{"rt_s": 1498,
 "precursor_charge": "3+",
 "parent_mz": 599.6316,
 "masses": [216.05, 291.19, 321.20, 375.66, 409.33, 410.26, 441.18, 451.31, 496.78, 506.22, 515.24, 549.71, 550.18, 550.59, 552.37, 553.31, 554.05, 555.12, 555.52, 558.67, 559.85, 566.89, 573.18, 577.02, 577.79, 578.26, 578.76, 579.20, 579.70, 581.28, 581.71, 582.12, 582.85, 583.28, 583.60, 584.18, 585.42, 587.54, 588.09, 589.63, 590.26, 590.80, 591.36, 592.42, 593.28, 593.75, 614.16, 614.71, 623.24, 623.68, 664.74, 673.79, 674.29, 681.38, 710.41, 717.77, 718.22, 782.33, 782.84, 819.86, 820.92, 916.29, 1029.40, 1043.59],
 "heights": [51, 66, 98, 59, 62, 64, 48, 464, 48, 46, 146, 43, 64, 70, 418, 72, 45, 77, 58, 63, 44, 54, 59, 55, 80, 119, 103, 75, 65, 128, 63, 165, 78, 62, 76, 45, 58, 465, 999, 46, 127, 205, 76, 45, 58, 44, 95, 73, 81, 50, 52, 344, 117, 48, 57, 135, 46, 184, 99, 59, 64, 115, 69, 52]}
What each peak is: y(1) +K(+304.21) (451.31); y(2) +T (552.37); y(3) +E (681.38); y(7)++ (555.52); b(2) +NT (216.05); b(5) +ENN (573.18); b(8) +DVE (916.29); b(9) +I (1029.40); b(9)++ (515.24); b(11)++ +SE (623.24); b(12)++ +T (673.79); y(10)-H2O++ (717.77); y(11)-H2O++ (782.33); b(11)-H2O++ (614.16); y(2) M+1 (553.31)
Sequence: NTENNDVEISETK(+304.21) (prob. 99%)
Molecular formula: C67[13C]7H122N18[15N]2O31; Precursor mass error: -1.7 ppm; Share of listed intensity explained: 32%; Bonds covered: 8 of 12; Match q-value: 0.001; Protein: Telomere-associated protein RIF1 (RIF1, Q5UIP0); Species: Homo sapiens; Measured neutral mass: 1795.873 Da

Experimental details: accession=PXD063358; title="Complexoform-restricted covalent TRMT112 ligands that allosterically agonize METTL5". Species of origin: Homo sapiens. The sample: strain: Ramos; material: cells; extract: streptavidin enrichment of probe-labelled proteins (protein-directed ABPP); method: TMT multiplex, MS3, Orbitrap; multiplexed conditions: DMSO or competitors FWG-1A, FWG-1B, FWG-2A, FWG-2B (50 µM, 3 h) followed by alkyne probes FWG-3A, FWG-3B, FWG-4A, FWG-4B (10 µM, 1 h); fraction: 01. Peptides were generated by digestion with trypsin. Precursor fragmentation: CID. Fragment m/z values are accurate only to about 0.5.